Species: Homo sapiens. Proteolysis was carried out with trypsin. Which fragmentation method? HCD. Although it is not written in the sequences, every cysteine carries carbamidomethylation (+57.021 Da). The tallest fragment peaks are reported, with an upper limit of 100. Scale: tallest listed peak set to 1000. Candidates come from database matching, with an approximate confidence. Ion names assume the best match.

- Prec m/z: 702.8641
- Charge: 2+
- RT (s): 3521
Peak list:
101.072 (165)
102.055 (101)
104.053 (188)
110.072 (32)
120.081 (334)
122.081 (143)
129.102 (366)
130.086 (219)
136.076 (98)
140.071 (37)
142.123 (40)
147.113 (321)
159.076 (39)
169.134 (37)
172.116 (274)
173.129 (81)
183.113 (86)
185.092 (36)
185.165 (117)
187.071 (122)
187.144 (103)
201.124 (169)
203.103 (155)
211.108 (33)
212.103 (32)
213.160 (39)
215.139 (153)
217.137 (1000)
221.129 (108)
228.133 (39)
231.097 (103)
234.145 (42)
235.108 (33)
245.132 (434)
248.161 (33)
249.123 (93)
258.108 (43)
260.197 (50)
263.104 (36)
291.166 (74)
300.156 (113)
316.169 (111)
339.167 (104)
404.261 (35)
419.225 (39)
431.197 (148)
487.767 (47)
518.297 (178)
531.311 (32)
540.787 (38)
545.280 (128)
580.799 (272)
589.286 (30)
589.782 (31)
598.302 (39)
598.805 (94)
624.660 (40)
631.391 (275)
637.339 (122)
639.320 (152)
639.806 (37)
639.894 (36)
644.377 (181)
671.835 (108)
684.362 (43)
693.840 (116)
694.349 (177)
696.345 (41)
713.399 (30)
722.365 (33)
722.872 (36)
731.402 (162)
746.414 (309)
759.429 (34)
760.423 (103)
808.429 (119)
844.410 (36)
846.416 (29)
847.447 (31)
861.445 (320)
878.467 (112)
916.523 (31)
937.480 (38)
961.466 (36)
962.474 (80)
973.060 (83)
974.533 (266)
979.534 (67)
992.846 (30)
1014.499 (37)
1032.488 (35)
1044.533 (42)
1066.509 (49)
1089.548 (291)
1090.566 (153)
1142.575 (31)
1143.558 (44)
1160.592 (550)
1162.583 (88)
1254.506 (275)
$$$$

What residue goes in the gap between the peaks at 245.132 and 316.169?
The gap comes to 71.037. The residue that fits is alanine (A), residue mass 71.037.

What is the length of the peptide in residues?
12 residues in total.

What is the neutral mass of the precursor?
The m/z less the proton mass (1.00728), all multiplied by 2, is 1403.714 Da.

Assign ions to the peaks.
104.05 immonium M
129.10 y1-H2O
130.09 y1-NH3
147.11 y1
159.08 int. AD-CO
187.07 int. AD
217.14 a2
228.13 int. LN
245.13 b2
248.16 y2
300.16 int. LAD
316.17 b3
404.26 y3
431.20 b4
487.77 y8++
545.28 y9++
580.80 y10++
631.39 y5
637.34 y11++
694.35 precursor-NH3++
746.41 y6
844.41 y7-NH3
861.45 y7
974.53 y8
1089.55 y9
1142.58 y10-H2O
1143.56 y10-NH3
1160.59 y10

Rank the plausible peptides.
MLADLDDLNRTK
How sure: secure, 99%

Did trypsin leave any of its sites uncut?
Missed sites: 1, after R10.

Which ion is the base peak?
m/z 217.137 corresponds to a2, i.e. the first 2 residues (ML), charge 1+, minus CO.